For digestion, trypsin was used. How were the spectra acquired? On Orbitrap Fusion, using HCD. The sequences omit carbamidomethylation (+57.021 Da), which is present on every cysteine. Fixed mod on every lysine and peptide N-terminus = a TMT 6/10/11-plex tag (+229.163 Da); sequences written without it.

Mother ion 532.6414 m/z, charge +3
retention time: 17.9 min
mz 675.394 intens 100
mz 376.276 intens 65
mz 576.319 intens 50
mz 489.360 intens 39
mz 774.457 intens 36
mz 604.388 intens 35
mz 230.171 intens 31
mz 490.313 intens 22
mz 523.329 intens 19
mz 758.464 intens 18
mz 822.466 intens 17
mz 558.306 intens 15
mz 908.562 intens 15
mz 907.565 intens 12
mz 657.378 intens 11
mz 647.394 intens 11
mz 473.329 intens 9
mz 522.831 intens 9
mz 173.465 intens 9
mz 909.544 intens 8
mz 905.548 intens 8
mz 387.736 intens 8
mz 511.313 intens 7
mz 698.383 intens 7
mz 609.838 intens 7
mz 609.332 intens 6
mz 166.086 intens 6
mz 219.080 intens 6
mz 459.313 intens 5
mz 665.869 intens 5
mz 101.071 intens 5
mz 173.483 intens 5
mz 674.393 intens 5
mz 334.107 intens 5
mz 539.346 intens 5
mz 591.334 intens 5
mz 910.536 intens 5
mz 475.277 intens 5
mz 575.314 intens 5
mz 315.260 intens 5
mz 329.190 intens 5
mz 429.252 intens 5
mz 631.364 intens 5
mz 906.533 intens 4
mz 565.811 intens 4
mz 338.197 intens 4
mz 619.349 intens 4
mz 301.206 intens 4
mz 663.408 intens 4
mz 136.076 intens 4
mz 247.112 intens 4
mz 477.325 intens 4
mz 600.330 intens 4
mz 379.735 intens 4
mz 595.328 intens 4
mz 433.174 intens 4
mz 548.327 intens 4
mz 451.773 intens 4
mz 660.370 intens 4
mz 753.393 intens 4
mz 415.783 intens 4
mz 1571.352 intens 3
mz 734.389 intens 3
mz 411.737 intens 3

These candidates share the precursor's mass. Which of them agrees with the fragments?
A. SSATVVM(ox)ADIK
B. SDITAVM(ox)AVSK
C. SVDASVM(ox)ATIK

A, SSATVVM(ox)ADIK.

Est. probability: 99%
Explained peaks: int. M(ox)A at 219.08 | whole tag at 230.17 | int. VM(ox) at 247.11 | int. M(ox)AD at 334.11 | y1 at 376.28 | y5-CH4SO 2+ at 379.74 | y5 2+ at 411.74 | int. VM(ox)AD at 433.17 | b3 at 475.28 | y2 at 489.36 | parent-CH4SO 3+ at 511.31 | a4 at 548.33 | b4-H2O at 558.31 | b4 at 576.32 | y3 at 604.39 | y10-H2O 2+ at 631.36 | a5 at 647.39 | b5-H2O at 657.38 | b5 at 675.39 | y5-CH4SO at 758.46 | b6 at 774.46 | y5 at 822.47